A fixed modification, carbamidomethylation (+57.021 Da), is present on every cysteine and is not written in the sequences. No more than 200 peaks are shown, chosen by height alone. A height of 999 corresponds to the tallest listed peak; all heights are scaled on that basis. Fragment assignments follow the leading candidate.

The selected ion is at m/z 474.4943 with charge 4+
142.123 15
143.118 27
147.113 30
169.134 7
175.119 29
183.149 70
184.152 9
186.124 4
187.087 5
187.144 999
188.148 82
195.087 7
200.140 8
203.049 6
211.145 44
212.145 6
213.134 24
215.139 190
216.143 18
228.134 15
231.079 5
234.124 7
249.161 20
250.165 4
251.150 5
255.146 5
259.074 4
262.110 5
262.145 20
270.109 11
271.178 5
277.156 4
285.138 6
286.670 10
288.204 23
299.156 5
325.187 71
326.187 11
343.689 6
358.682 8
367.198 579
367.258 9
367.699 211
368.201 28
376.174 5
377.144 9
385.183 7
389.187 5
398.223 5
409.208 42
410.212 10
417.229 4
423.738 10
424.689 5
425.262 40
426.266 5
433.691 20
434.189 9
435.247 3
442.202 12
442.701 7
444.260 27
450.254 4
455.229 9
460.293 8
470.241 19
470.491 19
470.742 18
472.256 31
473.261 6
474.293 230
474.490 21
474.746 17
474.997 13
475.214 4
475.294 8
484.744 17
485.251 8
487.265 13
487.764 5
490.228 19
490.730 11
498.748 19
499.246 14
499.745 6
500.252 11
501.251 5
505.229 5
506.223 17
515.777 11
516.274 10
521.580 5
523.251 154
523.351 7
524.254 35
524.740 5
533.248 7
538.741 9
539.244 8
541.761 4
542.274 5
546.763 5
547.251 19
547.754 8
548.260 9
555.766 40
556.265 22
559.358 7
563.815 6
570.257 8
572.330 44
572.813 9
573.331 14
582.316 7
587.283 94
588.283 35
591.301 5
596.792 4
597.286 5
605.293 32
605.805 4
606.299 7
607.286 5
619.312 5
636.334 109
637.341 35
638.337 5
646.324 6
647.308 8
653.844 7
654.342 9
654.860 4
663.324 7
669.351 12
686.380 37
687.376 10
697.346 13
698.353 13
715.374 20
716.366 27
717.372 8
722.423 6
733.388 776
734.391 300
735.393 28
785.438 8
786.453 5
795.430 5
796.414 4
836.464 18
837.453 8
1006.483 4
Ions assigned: 175.119: y1 +R; 288.204: y2 +L; 425.262: y3 +H; 213.134: y3 2+; 572.330: y4 +F; 286.670: y4 2+; 686.380: y5 +N; 343.689: y5 2+; 785.438: y6 +V; 563.815: y9 2+ +NLN; 385.183: b7 2+; 442.202: b8 2+ +N; 498.748: b9 2+ +L; 555.766: b10 2+ +N; 605.293: b11 2+ +V; 271.178: y2-NH3; 669.351: y5-NH3; 259.074: b2-H2O; 299.156: b5-H2O 2+; 376.174: b7-H2O 2+; 433.691: b8-NH3 2+; 490.228: b9-NH3 2+; 546.763: b10-H2O 2+; 547.251: b10-NH3 2+; 596.792: b11-NH3 2+; 470.241: p-NH3 4+; 426.266: y3 isotope; 434.189: b8-NH3 2+ isotope; 442.701: b8 2+ isotope; 470.491: p-NH3 4+ isotope; 470.742: p-NH3 4+ 2nd isotope; 490.730: b9-NH3 2+ isotope; 499.246: b9 2+ isotope; 499.745: b9 2+ 2nd isotope; 547.754: b10-NH3 2+ isotope; 548.260: b10-NH3 2+ 2nd isotope; 556.265: b10 2+ isotope; 573.331: y4 isotope
Sequences that fit:
* M[Oxidation]ELKPGD[Dehydrated]NLNVNFHLR [15%]
* ME[Dehydrated]LKP[Oxidation]GDNLNVNFHLR [15%]
* M[Oxidation]E[Dehydrated]LKPGDNLNVNFHLR [10%]

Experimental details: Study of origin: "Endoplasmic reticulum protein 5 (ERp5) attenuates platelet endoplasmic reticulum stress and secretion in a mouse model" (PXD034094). Organism of origin: Mus musculus. Experimental condition: genotype: wild type; material: platelet releasate; treatment: thrombin 0.5 U/ml; time: 5 min; sex: male. The peptides result from digestion with trypsin. Instrument: Q Exactive HF, HCD.